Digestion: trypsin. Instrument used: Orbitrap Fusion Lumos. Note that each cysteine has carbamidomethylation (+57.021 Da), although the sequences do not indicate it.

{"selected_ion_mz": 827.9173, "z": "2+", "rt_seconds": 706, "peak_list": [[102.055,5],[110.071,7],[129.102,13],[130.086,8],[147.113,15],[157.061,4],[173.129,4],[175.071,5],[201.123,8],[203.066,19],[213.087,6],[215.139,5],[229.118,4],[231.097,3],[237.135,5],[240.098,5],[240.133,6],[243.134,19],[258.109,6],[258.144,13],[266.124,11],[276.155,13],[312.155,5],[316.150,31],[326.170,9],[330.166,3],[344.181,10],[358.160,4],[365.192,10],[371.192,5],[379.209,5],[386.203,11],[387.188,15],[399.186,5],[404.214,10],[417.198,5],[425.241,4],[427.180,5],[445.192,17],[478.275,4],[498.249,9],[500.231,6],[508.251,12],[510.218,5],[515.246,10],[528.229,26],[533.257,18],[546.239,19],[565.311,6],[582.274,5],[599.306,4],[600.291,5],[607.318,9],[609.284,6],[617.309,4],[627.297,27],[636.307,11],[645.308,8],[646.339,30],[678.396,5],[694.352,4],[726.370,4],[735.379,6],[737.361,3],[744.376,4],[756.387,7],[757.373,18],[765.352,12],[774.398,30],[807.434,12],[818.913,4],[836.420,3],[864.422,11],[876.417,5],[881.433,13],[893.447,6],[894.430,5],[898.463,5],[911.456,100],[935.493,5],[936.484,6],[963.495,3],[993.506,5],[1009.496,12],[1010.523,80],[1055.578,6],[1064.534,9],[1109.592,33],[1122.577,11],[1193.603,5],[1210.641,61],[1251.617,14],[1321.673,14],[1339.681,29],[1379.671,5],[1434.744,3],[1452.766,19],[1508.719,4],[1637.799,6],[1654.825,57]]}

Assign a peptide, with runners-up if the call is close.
{"SDLETVVHQLEQEK": 0.99}

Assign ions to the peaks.
Imm-E: 102.06
Imm-H: 110.07
y1-18: 129.10
y1-17: 130.09
y1: 147.11
int. TV-28: 173.13
a2: 175.07
int. TV: 201.12
b2: 203.07
int. ET-18: 213.09
int. LE-28: 215.14
int. DL: 229.12
int. ET: 231.10
int. VH: 237.14
int. EQ-18: 240.10
int. LE: 243.13
int. EQ: 258.11
y2-18: 258.14
int. HQ: 266.12
y2: 276.16
int. ETV-18: 312.16
b3: 316.15
int. LET-18: 326.17
int. ETV: 330.17
int. LET: 344.18
int. DLE: 358.16
int. VHQ: 365.19
int. QLE: 371.19
int. HQL: 379.21
y3-18: 386.20
y3-17: 387.19
y3: 404.21
a4: 417.20
b4-18: 427.18
b4: 445.19
int. VHQL: 478.28
int. LEQE: 500.23
int. HQLE: 508.25
y4-18: 515.25
b5-18: 528.23
y4: 533.26
b5: 546.24
b11-18^2: 617.31
b6-18: 627.30
b6: 645.31
y5: 646.34
b7-18: 726.37
b7: 744.38
y6-18: 756.39
y6-17: 757.37
y6: 774.40
prec-18^2: 818.91
b8: 881.43
y7-18: 893.45
y7-17: 894.43
y7: 911.46
y8-17: 993.51
b9: 1009.50
y8: 1010.52
y9: 1109.59
b10: 1122.58
y10: 1210.64
b11: 1251.62
y11-18: 1321.67
y11: 1339.68
b12: 1379.67
y12-18: 1434.74
y12: 1452.77
b13: 1508.72
prec: 1654.83